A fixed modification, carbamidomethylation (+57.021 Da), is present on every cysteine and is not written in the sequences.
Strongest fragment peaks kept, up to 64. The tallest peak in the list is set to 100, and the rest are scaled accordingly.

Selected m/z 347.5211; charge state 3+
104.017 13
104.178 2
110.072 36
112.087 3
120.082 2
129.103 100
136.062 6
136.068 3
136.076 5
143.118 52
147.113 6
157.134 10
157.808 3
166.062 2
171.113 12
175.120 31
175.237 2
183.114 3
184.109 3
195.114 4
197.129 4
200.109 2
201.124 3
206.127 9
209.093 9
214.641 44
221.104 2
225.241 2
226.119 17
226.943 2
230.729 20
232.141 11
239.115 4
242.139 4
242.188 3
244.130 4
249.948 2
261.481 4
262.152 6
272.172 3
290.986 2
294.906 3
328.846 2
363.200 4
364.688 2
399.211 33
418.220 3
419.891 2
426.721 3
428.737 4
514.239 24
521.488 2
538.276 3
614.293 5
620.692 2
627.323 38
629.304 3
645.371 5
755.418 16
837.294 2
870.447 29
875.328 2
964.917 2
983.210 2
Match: AVDKLDHSR, probability 0.99
Mods: none
Mass error: +0.4 ppm
Bond coverage: 7 of 8
Source protein: Zinc finger E-box-binding homeobox 2 (Zeb2, Q9R0G7)
Protein's organism: Mus musculus
Measured neutral mass: 1039.541 Da
Residues the ladder does not order: A1-V2
Assigned peaks: y1 175.120, y2 262.152, y3 399.211, y3++ 200.109, y4 514.239, y5 627.323, y6 755.418, y7 870.447, b2 171.113, y7-H2O++ 426.721, a2 143.118, int. KL 242.188, int. DK 244.130, immonium H 110.072, immonium R-NH3 112.087

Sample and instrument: Species of origin: Mus musculus. Protein cleavage by trypsin. For these measurements the instrument was Q Exactive HF. Note that fragments of known charge are reported as if singly charged.